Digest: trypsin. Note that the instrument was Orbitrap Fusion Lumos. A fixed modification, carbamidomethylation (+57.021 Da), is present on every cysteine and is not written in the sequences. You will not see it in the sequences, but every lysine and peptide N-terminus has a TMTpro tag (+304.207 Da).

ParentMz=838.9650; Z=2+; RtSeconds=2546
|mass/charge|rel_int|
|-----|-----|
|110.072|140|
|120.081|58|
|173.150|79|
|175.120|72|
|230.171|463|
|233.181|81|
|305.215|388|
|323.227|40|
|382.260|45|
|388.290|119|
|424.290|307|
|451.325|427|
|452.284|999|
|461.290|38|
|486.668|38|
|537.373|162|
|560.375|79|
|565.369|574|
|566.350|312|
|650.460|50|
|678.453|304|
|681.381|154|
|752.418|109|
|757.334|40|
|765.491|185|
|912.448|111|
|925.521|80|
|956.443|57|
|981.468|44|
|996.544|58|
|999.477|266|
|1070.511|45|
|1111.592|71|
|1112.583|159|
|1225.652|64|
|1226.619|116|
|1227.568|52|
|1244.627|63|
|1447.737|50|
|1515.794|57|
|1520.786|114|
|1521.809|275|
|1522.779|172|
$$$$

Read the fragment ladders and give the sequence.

The precursor m/z of 838.9650 at charge 2+ translates to a neutral mass of 1675.915 Da.

The y-ion series, read from the C-terminus, with a start of 19.018 (water plus a proton):
y1 451.325: +432.307 = K(+304.21)
y2 566.350: +115.025 = D
y3 681.381: +115.031 = D
y4 752.418: +71.037 = A
y5 912.448: +160.030 = C(+57.02)
y6 999.477: +87.029 = S
y8 1225.652: +226.175 = possibly L/I + L/I
MH+ exceeds the last y ion by 451.27, corresponding to F with the terminal +304.21

The b series is read from the N-terminus and starts from a proton (1.007):
b1 452.284: +451.277 = F with the terminal +304.21
b2 565.369: +113.085 = L/I
b3 678.453: +113.084 = L/I
b4 765.491: +87.038 = S
b5 925.521: +160.030 = C(+57.02)
b6 996.544: +71.023 = A
Remainder from the last b ion to MH+ minus water: 662.37 = a stretch that the mass alone does not identify

Match: FILSCADDK, calculated mass 1675.910 Da. The ladders do not distinguish L from I.

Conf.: 0.99
Labelled peaks:
120.08 immonium F
305.22 intact tag
424.29 a1+
451.33 y1+
452.28 b1+
537.37 a2+
565.37 b2+
566.35 y2+
650.46 a3+
678.45 b3+
681.38 y3+
752.42 y4+
765.49 b4+
912.45 y5+
925.52 b5+
981.47 y6-H2O+
996.54 b6+
999.48 y6+
1111.59 b7+
1112.58 y7+
1225.65 y8+
1226.62 b8+